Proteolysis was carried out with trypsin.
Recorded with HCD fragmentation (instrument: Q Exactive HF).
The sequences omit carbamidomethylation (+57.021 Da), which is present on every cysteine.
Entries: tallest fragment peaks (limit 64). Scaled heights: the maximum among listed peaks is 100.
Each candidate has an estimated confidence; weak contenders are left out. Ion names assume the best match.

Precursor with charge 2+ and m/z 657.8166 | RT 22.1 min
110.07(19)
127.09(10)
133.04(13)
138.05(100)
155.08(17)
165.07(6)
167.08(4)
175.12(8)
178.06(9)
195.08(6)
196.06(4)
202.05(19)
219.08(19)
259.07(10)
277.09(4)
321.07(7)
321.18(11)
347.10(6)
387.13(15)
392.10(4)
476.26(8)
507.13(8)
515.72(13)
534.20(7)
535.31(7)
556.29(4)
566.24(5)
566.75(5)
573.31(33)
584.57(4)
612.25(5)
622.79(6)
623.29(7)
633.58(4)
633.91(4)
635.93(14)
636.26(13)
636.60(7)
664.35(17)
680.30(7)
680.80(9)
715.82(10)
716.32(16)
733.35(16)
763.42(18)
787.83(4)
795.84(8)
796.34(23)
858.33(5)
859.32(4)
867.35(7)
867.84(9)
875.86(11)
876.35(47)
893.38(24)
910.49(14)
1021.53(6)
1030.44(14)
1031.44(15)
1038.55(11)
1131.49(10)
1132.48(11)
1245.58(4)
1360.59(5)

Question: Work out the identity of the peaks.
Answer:
- 321.18: y3 +SSK
- 535.31: y5 +TI
- 664.35: y6 +E
- 763.42: y7 +V
- 910.49: y8 +F
- 1038.55: y9 +Q
- 277.09: b2 +EM[+15.9949]
- 1021.53: y9-NH3
- 259.07: b2-H2O
- 387.13: b3-H2O
- 534.20: b4-H2O
- 716.32: b6-CH4SO

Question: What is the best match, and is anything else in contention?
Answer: EM[+15.9949]QFVETISSK, 99%
Looks chimeric with: AM[+15.9949]CCADLTHCCPPGFR (3+), giving y1 175.12, b2 219.08, y4 476.26, y5 573.31, y6 733.35, y7 893.38, y8 1030.44, y9 1131.49